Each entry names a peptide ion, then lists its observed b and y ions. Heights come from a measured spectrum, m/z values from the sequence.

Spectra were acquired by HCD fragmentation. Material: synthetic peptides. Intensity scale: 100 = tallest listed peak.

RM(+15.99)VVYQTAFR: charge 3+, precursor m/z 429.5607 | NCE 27
* 175.119,12% <y1>
* 202.110,2% <b3^2>
* 247.640,2% <y4^2>
* 251.644,10% <b4^2>
* 304.144,8% <b2>
* 322.187,14% <y2>
* 333.176,3% <b5^2>
* 393.224,29% <y3>
* 403.212,50% <b3>
* 447.729,2% <b7^2>
* 494.272,81% <y4>
* 502.281,100% <b4>
* 622.331,29% <y5>
* 665.344,33% <b5>
* 785.394,14% <y6>
* 793.403,7% <b6>

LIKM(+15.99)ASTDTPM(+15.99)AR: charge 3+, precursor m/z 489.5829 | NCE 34
* 175.119,10% <y1>
* 227.175,18% <b2>
* 245.626,68% <y4^2>
* 246.156,10% <y2>
* 251.657,1% <b4^2>
* 287.175,2% <b5^2>
* 296.150,9% <y5^2>
* 330.691,4% <b6^2>
* 355.270,3% <b3>
* 393.191,13% <y3>
* 438.728,4% <b8^2>
* 489.252,5% <b9^2>
* 490.244,100% <y4>
* 502.306,4% <b4>
* 573.343,6% <b5>
* 591.292,23% <y5>
* 620.787,9% <y11^2>
* 660.375,3% <b6>
* 677.329,2% <y12^2>
* 706.319,14% <y6>
* 807.367,6% <y7>
* 876.450,4% <b8>
* 894.399,2% <y8>
* 965.436,3% <y9>
* 1112.471,2% <y10>

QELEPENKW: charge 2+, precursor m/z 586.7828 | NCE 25
* 205.097,7% <y1>
* 258.108,16% <b2>
* 333.192,5% <y2>
* 337.169,9% <y5^2>
* 371.193,7% <b3>
* 447.235,9% <y3>
* 484.738,3% <b8^2>
* 500.235,10% <b4>
* 576.278,2% <y4>
* 673.330,100% <y5>
* 726.330,2% <b6>
* 802.373,11% <y6>
* 840.373,2% <b7>
* 915.457,19% <y7>
* 968.468,2% <b8>
* 1044.500,3% <y8>

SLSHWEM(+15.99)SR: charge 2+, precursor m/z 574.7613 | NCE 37
* 175.119,23% <y1>
* 201.123,58% <b2>
* 262.151,16% <y2>
* 409.186,14% <y3>
* 425.214,23% <b4>
* 431.187,65% <y6^2>
* 474.703,37% <y7^2>
* 531.245,5% <y8^2>
* 538.229,47% <y4>
* 611.294,9% <b5>
* 724.308,100% <y5>
* 740.336,7% <b6>
* 861.367,14% <y6>
* 948.399,21% <y7>

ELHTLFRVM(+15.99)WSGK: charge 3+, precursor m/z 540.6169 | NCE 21
* 147.113,7% <y1>
* 243.134,14% <b2>
* 362.178,14% <y6^2>
* 380.193,29% <b3>
* 513.763,21% <y8^2>
* 570.305,21% <y9^2>
* 620.829,100% <y10^2>
* 689.358,86% <y11^2>
* 737.369,14% <b12^2>

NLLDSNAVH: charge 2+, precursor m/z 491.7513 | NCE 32
* 156.077,100% <y1>
* 228.134,46% <b2>
* 255.145,32% <y2>
* 326.182,11% <y3>
* 341.218,22% <b3>
* 440.225,9% <y4>
* 527.257,33% <y5>
* 642.284,61% <y6>
* 755.368,75% <y7>
* 868.452,2% <y8>

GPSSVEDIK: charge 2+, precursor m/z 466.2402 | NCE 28
* 147.113,18% <y1>
* 155.081,52% <b2>
* 242.114,19% <b3>
* 260.197,64% <y2>
* 302.171,1% <y5^2>
* 329.146,3% <b4>
* 375.224,11% <y3>
* 428.214,2% <b5>
* 437.729,39% <y8^2>
* 504.266,23% <y4>
* 603.335,25% <y5>
* 690.367,43% <y6>
* 777.399,100% <y7>

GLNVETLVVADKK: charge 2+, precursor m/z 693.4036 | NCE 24
* 147.113,12% <y1>
* 171.113,14% <b2>
* 275.208,26% <y2>
* 285.156,62% <b3>
* 384.224,32% <b4>
* 390.235,10% <y3>
* 461.272,19% <y4>
* 513.267,13% <b5>
* 551.329,8% <y10^2>
* 560.340,18% <y5>
* 608.351,66% <y11^2>
* 614.314,9% <b6>
* 659.409,22% <y6>
* 727.398,10% <b7>
* 772.493,22% <y7>
* 826.467,14% <b8>
* 873.540,51% <y8>
* 925.535,6% <b9>
* 1002.583,100% <y9>
* 1101.651,23% <y10>
* 1111.599,3% <b11>
* 1215.694,16% <y11>

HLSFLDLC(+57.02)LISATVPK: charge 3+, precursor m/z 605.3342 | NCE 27
* 147.113,9% <y1>
* 244.166,70% <y2>
* 251.150,8% <b2>
* 343.234,8% <y3>
* 357.184,4% <b6^2>
* 358.221,9% <y7^2>
* 413.727,20% <b7^2>
* 444.282,8% <y4>
* 485.251,9% <b4>
* 493.742,16% <b8^2>
* 494.778,9% <y9^2>
* 515.319,17% <y5>
* 550.284,11% <b9^2>
* 551.320,3% <y10^2>
* 598.335,15% <b5>
* 602.351,100% <y6>
* 606.826,8% <b10^2>
* 650.342,3% <b11^2>
* 713.362,70% <b6>
* 715.435,93% <y7>
* 826.446,54% <b7>
* 828.519,44% <y8>
* 986.476,46% <b8>
* 988.550,21% <y9>
* 1099.560,38% <b9>
* 1212.645,3% <b10>

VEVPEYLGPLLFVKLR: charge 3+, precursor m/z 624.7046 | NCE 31
* 175.119,3% <y1>
* 229.118,100% <b2>
* 288.203,2% <y2>
* 328.187,11% <b3>
* 331.721,2% <y5^2>
* 388.263,2% <y6^2>
* 416.298,4% <y3>
* 493.331,4% <y8^2>
* 515.366,5% <y4>
* 521.842,11% <y9^2>
* 578.384,8% <y10^2>
* 659.916,19% <y11^2>
* 662.435,12% <y5>
* 724.437,9% <y12^2>
* 772.964,85% <y13^2>
* 775.519,7% <y6>
* 822.498,12% <y14^2>
* 888.603,2% <y7>
* 985.656,16% <y8>
* 1042.677,33% <y9>
* 1155.761,9% <y10>
* 1318.825,7% <y11>
* 1447.867,1% <y12>

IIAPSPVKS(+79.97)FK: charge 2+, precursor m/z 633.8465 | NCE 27
* 147.113,10% <y1>
* 227.175,100% <b2>
* 294.181,7% <y2>
* 298.213,45% <b3>
* 393.202,5% <y6^2>
* 461.180,4% <y3>
* 485.244,42% <y8^2>
* 520.762,66% <y9^2>
* 577.305,11% <y10^2>
* 785.396,15% <y6>
* 806.513,7% <b8>
* 969.481,55% <y8>
* 1040.518,38% <y9>

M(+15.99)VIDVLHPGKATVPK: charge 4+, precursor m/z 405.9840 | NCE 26
* 147.113,12% <y1>
* 244.166,54% <y2>
* 247.111,12% <b2>
* 258.163,4% <y5^2>
* 266.501,4% <y8^3>
* 312.187,12% <y9^3>
* 343.234,8% <y3>
* 349.882,8% <y10^3>
* 360.195,4% <b3>
* 382.905,12% <y11^3>
* 399.248,100% <y8^2>
* 412.720,2% <b7^2>
* 421.247,18% <y12^3>
* 444.282,8% <y4>
* 458.942,22% <y13^3>
* 467.777,24% <y9^2>
* 475.222,4% <b4>
* 515.319,8% <y5>
* 524.319,20% <y10^2>
* 573.853,18% <y11^2>
* 631.367,54% <y12^2>
* 687.909,4% <y13^2>
* 700.435,4% <y7>
* 797.488,14% <y8>